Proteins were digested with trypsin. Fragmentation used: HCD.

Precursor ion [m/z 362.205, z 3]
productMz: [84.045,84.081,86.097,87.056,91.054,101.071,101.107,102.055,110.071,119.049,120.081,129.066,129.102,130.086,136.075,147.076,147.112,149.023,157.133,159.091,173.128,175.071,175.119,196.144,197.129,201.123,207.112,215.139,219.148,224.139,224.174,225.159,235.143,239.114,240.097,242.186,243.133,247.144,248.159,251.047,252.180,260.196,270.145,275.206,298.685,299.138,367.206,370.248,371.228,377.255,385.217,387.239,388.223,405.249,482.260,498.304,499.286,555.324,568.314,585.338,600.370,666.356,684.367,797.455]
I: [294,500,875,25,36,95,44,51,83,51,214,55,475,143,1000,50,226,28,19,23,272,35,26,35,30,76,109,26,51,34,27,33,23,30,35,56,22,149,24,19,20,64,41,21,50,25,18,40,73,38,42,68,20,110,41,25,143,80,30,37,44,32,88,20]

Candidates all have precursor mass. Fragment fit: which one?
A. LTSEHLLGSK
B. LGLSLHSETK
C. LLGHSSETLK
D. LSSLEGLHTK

D, peptide LSSLEGLHTK. b and y ions matched to peaks: 2 for A, 3 for B, 2 for C and 8 for D.

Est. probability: 99%
Ions assigned:
imm(E-H2O)	84.045
imm(K-NH3)	84.081
imm(L/I)	86.097
imm(K)	101.107
imm(E)	102.055
imm(H)	110.071
y1-H2O	129.102
y1-NH3	130.086
y1	147.112
a2	173.128
b2	201.123
y2	248.159
b3-H2O	270.145
y3-H2O	367.206
y3	385.217
y4	498.304
y5	555.324
y6-H2O	666.356
y6	684.367
y7	797.455